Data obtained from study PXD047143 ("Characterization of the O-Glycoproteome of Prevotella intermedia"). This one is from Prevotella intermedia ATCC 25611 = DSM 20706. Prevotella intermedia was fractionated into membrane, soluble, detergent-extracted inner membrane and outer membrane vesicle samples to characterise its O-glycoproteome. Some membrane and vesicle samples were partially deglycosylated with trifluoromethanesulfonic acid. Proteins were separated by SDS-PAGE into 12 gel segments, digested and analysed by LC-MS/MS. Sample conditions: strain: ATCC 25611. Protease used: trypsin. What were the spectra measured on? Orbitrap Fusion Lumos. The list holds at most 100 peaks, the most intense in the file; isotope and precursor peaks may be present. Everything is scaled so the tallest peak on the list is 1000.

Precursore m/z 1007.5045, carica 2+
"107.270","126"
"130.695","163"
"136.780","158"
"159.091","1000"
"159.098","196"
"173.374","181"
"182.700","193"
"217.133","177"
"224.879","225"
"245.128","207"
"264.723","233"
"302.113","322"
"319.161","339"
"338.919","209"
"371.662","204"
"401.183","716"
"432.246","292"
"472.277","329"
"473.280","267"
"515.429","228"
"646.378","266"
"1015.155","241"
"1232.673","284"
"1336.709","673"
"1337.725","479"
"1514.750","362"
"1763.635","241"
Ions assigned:
ion	m/z
immonium W	159.091
y(3)	319.161
b(3)	401.183
y(4)	432.246
y(6)	646.378
y(12)-CH4SO	1336.709
y(13)	1514.750
Assignment: VDWVNPLYM[Oxidation]AYTLLGDK
Confidence: good
PTMs: oxidation on M9
Molecular formula: C94H140N20O27S
Monoisotopic mass: 2012.9918 Da
Error: +1.3 ppm
Explained intensity: 44%
Bond coverage: 5 of 16
Neutral mass: 2012.994 Da
Stretches of unproven order: V1-W3, N5-Y11, T12-L13, G15-K17